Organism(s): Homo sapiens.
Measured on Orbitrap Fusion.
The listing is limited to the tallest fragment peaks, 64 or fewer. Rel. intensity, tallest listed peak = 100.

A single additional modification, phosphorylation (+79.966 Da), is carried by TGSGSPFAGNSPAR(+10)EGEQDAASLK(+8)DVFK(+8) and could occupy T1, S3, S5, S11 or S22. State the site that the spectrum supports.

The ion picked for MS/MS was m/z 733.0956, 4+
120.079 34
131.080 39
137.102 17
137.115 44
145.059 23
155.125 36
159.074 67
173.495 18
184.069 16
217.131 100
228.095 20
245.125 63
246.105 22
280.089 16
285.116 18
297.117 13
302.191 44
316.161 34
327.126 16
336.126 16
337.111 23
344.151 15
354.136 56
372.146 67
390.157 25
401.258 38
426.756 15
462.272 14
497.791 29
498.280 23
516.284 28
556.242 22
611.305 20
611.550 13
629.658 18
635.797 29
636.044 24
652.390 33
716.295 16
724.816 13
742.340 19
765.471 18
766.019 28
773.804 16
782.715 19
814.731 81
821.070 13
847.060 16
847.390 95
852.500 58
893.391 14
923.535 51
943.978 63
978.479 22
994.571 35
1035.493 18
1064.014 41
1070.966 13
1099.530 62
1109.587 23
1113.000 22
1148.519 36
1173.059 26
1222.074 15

S11 is the modified position, so the peptide reads TGSGSPFAGNS(ph)PAR(+10)EGEQDAASLK(+8)DVFK(+8). There is a fit between y(21)^3 at 766.019, y(23)^3 at 847.390 and y(21)^2 at 1148.519 and S11, and none between y(21)^3 at 766.019, y(23)^3 at 847.390 and y(21)^2 at 1148.519 and S5. Ion evidence (y(21)^3 at 766.019, y(23)^3 at 847.390 and y(21)^2 at 1148.519) fits S11, not S3. b(2) at 159.074, y(23)^3 at 847.390 and y(21)^2 at 1148.519 can be explained by S11 but not by T1.

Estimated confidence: confident, 99%
Matched peaks: 120.079 -> Imm-F | 131.080 -> a(2) | 137.115 -> y(1)-H2O | 145.059 -> int GS | 155.125 -> y(1) | 159.074 -> b(2) | 217.131 -> int PF-CO | 228.095 -> b(3)-H2O | 245.125 -> int PF | 246.105 -> b(3) | 285.116 -> b(4)-H2O | 302.191 -> y(2) | 316.161 -> int PFA | 372.146 -> b(5)-H2O | 390.157 -> b(5) | 401.258 -> y(3) | 426.756 -> y(7)^2 | 462.272 -> y(8)^2 | 497.791 -> y(9)^2 | 498.280 -> y(4)-H2O | 516.284 -> y(4) | 629.658 -> y(17)^3 | 652.390 -> y(5) | 742.340 -> y(20)^3 | 765.471 -> y(6) | 766.019 -> y(21)^3 | 773.804 -> b(16)-NH3^2 | 847.390 -> y(23)^3 | 852.500 -> y(7) | 923.535 -> y(8) | 943.978 -> y(17)^2 | 978.479 -> y(18)-H3PO4^2 | 994.571 -> y(9) | 1035.493 -> y(19)-H3PO4^2 | 1064.014 -> y(20)-H3PO4^2 | 1099.530 -> y(21)-H3PO4^2 | 1109.587 -> y(10) | 1113.000 -> y(20)^2 | 1148.519 -> y(21)^2 | 1173.059 -> y(22)-H3PO4^2 | 1222.074 -> y(22)^2